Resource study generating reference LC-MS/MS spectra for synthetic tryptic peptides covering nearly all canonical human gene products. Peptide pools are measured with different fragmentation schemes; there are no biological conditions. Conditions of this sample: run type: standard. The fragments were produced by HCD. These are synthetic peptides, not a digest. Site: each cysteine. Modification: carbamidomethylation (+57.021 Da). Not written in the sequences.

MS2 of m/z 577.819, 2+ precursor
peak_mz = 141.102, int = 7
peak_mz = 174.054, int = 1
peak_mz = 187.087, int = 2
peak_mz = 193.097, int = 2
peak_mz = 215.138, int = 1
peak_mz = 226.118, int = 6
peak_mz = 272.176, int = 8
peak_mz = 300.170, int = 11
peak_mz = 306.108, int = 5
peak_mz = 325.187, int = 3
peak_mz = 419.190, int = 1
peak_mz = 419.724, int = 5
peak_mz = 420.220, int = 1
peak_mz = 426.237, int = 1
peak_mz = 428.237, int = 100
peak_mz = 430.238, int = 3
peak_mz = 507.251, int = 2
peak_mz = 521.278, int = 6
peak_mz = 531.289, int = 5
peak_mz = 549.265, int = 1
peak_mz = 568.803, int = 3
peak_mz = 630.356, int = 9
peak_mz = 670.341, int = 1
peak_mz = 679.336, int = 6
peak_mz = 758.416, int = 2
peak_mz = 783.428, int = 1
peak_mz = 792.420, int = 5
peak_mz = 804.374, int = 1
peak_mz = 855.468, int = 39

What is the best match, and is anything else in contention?
IWPQVTPTGR
Certainty: 99%

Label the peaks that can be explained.
430.238	y_4+
531.289	y_5+
630.356	y_6+
758.416	y_7+
855.468	y_8+
428.237	y_8++
521.278	y_9++
300.170	b_2+
419.724	y_8-NH3++
272.176	a_2+
226.118	internal-PQ
325.187	internal-PQV
426.237	internal-PQVT